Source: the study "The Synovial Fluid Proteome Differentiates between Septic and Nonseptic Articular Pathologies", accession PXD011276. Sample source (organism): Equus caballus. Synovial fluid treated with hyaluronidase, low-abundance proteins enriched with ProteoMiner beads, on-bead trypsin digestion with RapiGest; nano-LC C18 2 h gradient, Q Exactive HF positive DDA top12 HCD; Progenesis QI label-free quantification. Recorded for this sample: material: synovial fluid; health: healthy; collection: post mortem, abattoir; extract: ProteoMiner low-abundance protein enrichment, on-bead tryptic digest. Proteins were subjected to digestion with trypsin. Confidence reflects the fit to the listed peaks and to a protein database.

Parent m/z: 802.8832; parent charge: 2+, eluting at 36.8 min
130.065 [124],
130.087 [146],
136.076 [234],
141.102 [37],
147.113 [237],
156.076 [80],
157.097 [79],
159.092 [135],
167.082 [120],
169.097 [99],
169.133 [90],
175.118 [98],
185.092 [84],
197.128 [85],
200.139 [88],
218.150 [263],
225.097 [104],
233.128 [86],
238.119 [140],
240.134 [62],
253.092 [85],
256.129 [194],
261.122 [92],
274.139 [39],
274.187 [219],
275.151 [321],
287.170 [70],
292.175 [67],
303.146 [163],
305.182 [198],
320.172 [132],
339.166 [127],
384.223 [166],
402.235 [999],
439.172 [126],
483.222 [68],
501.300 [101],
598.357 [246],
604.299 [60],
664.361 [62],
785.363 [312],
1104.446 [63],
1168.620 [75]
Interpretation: WDHSQTWYVPSAK
Conf.: almost certain
Could also be: none in contention
Mods: none
Chemical formula: C75H101N19O21
Theoretical neutral mass: 1603.7419 Da
Precursor error: +6.2 ppm
Cleavages seen: 7 of 12
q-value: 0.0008
Protein match: Fatty acid synthase (FASN, F7DDN1)
Position in protein: 914-926
Taxon: Equus caballus
Residues the ladder does not order: W1-H3, S4-W7
Peak labels: 130.087 is y1-17, 136.076 is imm. Y, 147.113 is y1, 157.097 is int(PS-28), 159.092 is imm. W, 167.082 is int(PS-18), 169.133 is int(VP-28), 185.092 is int(PS), 197.128 is int(VP), 200.139 is y2-18, 218.150 is y2, 225.097 is int(HS), 238.119 is int(PSA-18), 253.092 is int(DH), 256.129 is int(PSA), 287.170 is y3-18, 305.182 is y3, 384.223 is y4-18, 402.235 is y4, 439.172 is b3, 501.300 is y5, 664.361 is y6, 1104.446 is b8